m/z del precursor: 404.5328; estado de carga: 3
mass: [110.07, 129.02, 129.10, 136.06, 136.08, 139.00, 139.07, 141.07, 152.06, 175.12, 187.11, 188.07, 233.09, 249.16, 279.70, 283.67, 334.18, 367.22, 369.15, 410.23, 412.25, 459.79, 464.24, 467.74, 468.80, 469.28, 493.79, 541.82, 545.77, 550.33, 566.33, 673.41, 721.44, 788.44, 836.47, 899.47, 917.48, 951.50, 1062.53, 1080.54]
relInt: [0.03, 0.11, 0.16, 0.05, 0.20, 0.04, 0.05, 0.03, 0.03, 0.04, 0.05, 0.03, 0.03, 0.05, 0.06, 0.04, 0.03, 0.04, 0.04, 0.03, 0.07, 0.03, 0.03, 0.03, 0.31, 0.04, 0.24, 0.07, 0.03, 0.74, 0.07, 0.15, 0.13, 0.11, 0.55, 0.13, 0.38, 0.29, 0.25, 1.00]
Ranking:
- MEDDRVKRY 98%
Modifications: none
Theoretical neutral mass: 1210.5765 Da
Mass error: +0.1 ppm
Backbone bonds with an ion: 4 of 8
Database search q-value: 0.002
Protein match: Epiplakin (EPPK1, P58107)
Position in protein: 2211-2219
Neutral mass: 1210.577 Da
Order taken from the database: R5-Y9
Fragment assignments:
136.08: imm(Y)
233.09: a_2
410.23: y_6-17(2+)
467.74: y_7-17(2+)
721.44: y_5
836.47: y_6
951.50: y_7
1062.53: y_8-18
1080.54: y_8

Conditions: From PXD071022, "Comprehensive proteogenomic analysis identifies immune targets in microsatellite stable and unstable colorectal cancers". The specimen is from Homo sapiens. The sample: material: primary tumor tissue (sigmoid colon); clinical group: colon adenocarcinoma; extract: HLA class I peptides (W6/32 immunoprecipitation). The peptides were not produced by a protease digestion step. Instrument = Orbitrap Ascend.